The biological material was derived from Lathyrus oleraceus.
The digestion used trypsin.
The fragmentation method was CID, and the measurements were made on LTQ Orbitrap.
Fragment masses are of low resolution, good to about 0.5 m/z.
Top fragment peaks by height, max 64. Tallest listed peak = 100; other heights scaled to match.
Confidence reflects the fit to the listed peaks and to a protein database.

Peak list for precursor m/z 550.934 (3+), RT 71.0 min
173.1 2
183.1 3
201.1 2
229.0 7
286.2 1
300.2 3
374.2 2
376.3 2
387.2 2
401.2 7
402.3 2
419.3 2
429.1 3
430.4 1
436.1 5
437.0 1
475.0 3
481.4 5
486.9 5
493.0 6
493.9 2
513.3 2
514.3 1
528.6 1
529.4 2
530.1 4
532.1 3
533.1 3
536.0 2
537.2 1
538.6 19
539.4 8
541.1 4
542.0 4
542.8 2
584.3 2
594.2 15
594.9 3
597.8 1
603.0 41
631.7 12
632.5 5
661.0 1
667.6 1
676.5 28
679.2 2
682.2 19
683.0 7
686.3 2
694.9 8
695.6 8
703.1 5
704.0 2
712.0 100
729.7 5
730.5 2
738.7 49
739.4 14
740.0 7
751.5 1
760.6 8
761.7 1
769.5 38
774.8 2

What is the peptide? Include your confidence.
{"IDAFQDTLYAHSNR": "99%"}

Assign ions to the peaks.
481.4 [y8²⁺] | 538.6 [y9²⁺] | 603.0 [y10²⁺] | 676.5 [y11²⁺] | 712.0 [y12²⁺] | 769.5 [y13²⁺] | 229.0 [b2] | 300.2 [b3] | 682.2 [b12²⁺] | 738.7 [b13²⁺] | 760.6 [y13-H2O²⁺] | 201.1 [a2] | 594.2 [y10-H2O²⁺ or y10-NH3²⁺]

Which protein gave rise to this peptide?
Pectinesterase (KIW84_034799, A0A9D4Y4D2, Pisum sativum), residues 364 to 377 (not unique: other genes encoding it, 11).